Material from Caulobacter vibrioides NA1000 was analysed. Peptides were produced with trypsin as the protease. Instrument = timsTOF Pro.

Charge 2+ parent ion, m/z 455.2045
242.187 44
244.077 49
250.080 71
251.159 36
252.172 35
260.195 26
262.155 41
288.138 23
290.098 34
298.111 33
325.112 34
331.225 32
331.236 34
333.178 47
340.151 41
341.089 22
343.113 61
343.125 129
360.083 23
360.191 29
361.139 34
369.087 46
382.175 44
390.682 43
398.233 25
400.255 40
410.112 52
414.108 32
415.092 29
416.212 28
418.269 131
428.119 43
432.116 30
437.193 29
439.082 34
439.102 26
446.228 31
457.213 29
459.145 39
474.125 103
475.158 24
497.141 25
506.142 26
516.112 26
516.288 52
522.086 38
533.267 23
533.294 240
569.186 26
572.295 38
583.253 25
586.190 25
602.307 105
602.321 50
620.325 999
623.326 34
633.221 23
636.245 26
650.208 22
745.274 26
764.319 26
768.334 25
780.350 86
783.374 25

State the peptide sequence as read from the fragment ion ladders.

At charge 2+, a precursor m/z of 455.2045 gives a neutral mass of 908.394 Da.

y ladder (C-terminus first), start = water + proton (19.018):
y2 260.195: +241.177 = a mass that would fit K + L/I
y3 331.236: +71.041 = A
y4 418.269: +87.033 = S
y5 533.294: +115.025 = D
y6 620.325: +87.031 = S
y7 780.350: +160.025 = C(+57.02)
Last y -> MH+ (whole peptide): 129.05 = E

Combined: EC[Carbamidomethyl]SDSA<gap 241.177>. These steps give only the mass of each gap.

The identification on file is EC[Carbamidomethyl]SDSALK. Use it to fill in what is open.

241.177 Da is LK, whose residues add up to 241.179.
Total: 908.391 Da calculated, 908.394 Da from the precursor.

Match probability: 0.99
Annotation:
242.187 y2-H2O
260.195 y2
290.098 internal-SDS
331.236 y3
361.139 internal-SDSA
382.175 y7-NH3^2
390.682 y7^2
400.255 y4-H2O
418.269 y4
474.125 b4-H2O
533.294 y5
602.321 y6-H2O
620.325 y6
650.208 b6
745.274 b7-H2O
780.350 y7